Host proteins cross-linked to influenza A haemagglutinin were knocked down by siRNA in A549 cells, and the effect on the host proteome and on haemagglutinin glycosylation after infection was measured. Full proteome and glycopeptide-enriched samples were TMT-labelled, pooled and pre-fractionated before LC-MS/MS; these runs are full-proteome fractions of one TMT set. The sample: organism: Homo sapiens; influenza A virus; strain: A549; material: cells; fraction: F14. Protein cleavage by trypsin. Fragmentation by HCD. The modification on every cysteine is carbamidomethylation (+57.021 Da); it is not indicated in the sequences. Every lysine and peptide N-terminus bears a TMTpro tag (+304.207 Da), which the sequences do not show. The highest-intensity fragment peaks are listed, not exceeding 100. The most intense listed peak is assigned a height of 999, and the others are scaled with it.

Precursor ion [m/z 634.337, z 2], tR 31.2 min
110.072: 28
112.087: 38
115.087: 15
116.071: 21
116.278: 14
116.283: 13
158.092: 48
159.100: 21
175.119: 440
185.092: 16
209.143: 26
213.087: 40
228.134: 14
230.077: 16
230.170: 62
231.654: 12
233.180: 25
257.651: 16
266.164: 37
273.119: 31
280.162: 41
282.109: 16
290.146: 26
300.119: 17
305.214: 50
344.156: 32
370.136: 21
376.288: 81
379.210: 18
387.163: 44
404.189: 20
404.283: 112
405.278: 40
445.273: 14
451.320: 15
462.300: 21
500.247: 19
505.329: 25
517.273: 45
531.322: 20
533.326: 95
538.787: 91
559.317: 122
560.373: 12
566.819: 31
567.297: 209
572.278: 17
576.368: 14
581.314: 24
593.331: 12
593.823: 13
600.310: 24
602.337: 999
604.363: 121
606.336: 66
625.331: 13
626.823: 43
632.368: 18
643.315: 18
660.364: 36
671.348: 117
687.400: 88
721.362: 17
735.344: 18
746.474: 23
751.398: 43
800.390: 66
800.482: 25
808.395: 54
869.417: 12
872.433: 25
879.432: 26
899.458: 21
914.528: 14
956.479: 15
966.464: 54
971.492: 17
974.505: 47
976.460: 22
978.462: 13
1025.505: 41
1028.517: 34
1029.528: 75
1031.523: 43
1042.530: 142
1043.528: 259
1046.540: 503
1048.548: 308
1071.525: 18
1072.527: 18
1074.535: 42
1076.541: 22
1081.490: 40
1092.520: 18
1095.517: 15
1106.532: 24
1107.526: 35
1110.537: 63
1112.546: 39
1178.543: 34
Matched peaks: 175.119 [y1 +R], 290.146 [y2 +D], 404.189 [y3 +N], 517.273 [y4 +L], 735.344 [y6 +AM(ox)], 404.283 [b1 +V], 533.326 [b2 +E], 604.363 [b3 +A], 751.398 [b4 +M(ox)], 158.092 [y1-NH3], 273.119 [y2-NH3], 387.163 [y3-NH3], 500.247 [y4-NH3], 600.310 [y5-CH4SO], 671.348 [y6-CH4SO], 800.390 [y7-CH4SO], 687.400 [b4-CH4SO], 800.482 [b5-CH4SO], 914.528 [b6-CH4SO], 376.288 [a1], 505.329 [a2], 576.368 [a3], 602.337 [precursor-CH4SO 2+], 625.331 [precursor-H2O 2+], 112.087 [R-NH3 immonium], 305.214 [tag ion]
Peptide: VEAM(ox)LNDR
Confidence: 99%
Other candidates: none close
PTMs: oxidation on M4
Theoretical neutral mass: 1266.6563 Da
Matched intensity: 43%
Bond coverage: 7 of 7